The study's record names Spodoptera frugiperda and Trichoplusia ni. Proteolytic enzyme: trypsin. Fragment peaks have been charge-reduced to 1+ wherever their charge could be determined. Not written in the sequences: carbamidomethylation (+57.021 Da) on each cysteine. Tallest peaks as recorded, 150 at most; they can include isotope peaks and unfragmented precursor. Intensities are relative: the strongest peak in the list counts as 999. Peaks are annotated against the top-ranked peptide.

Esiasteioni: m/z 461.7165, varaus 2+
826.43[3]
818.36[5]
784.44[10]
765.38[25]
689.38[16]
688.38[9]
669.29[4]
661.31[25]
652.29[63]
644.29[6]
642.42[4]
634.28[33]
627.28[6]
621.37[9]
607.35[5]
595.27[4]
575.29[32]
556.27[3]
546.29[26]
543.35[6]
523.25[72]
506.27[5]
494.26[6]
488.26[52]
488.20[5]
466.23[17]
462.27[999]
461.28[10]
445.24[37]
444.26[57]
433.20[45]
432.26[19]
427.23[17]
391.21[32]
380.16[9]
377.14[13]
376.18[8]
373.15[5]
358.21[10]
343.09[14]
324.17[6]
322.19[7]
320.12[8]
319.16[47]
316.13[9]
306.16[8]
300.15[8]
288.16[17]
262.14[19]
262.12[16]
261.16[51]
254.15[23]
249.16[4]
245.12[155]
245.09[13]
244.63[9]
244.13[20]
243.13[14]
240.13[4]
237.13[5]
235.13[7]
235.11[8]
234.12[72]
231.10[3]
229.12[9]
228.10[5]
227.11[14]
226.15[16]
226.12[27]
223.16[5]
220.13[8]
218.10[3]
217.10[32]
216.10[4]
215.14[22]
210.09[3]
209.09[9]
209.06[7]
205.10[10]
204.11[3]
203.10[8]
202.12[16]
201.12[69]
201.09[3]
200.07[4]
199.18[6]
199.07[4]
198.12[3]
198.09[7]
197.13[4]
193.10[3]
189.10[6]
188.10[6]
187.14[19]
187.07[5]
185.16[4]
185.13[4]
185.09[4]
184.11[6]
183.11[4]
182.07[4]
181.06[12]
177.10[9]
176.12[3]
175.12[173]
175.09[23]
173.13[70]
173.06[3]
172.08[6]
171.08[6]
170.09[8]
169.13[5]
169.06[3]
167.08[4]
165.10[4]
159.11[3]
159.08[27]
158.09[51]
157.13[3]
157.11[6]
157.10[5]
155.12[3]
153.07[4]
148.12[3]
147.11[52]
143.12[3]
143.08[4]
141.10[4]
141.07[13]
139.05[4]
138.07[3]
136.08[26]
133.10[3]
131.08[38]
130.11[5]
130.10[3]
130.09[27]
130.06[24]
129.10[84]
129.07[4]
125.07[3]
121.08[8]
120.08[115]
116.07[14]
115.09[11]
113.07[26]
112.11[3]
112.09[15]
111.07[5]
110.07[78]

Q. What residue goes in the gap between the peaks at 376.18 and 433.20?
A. For a gap of 57.02, the match is glycine (G), with residue mass 57.02.

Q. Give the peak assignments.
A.
147.11 y1
261.16 y2
376.18 y3
433.20 y4
546.29 y5
661.31 y6
262.12 b2
377.14 b3
129.10 y1-H2O
130.09 y1-NH3
244.13 y2-NH3
644.29 y6-NH3
245.09 b2-NH3
234.12 a2
120.08 F immonium
121.08 F immonium isotope
148.12 y1 isotope
235.13 a2 isotope

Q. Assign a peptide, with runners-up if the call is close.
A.
1. NFDIGDNK | 99%

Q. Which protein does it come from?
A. DNA repair and recombination protein RAD54-like (SFRICE_007831, A0A2H1VXF0, Spodoptera frugiperda), residues 185 to 192; the same sequence is also encoded elsewhere (other genes: 1).

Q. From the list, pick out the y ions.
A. y1, y2, y3, y4, y5 and y6.

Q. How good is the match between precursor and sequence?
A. The theoretical value, m/z 461.7169, yields a relative error of -0.8 ppm.

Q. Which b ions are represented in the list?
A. b2 and b3.